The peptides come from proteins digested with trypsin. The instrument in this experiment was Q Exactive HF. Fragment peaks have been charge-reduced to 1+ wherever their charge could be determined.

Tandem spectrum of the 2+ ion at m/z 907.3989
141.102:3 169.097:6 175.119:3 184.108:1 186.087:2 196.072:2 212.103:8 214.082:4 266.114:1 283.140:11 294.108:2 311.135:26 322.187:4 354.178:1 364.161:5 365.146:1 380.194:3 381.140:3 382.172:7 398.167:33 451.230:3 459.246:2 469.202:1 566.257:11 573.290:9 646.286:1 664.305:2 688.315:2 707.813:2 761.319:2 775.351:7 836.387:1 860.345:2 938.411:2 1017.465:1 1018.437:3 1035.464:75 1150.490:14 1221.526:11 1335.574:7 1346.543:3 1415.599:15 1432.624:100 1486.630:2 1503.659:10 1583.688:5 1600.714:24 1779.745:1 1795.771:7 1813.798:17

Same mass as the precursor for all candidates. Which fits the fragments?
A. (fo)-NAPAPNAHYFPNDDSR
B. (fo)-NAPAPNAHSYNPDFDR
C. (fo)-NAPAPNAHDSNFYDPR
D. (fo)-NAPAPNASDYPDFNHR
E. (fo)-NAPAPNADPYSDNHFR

E; (fo)-NAPAPNADPYSDNHFR. How many b and y ions does each candidate match? 12 for A, 12 for B, 12 for C, 14 for D and 19 for E.

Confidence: 85%
Identified fragments:
141.10 → AP-CO internal
169.10 → AP internal
175.12 → y1
184.11 → PN-CO internal
186.09 → a2
196.07 → b2-H2O
212.10 → PN internal
214.08 → b2
283.14 → a3
294.11 → b3-NH3
311.14 → b3
322.19 → y2
354.18 → a4
364.16 → b4-H2O
365.15 → b4-NH3
380.19 → PAPN internal
382.17 → b4
398.17 → PNAD internal
451.23 → PAPNA internal
459.25 → y3
566.26 → PAPNAD internal
573.29 → y4
664.31 → b7
688.32 → y5
707.81 → y12-H2O^2+
761.32 → b8-H2O
775.35 → y6
836.39 → y15^2+
938.41 → y7
1018.44 → y8-NH3
1035.46 → y8
1150.49 → y9
1221.53 → y10
1335.57 → y11
1415.60 → y12-NH3
1432.62 → y12
1486.63 → y13-NH3
1503.66 → y13
1583.69 → y14-NH3
1600.71 → y14
1813.80 → parent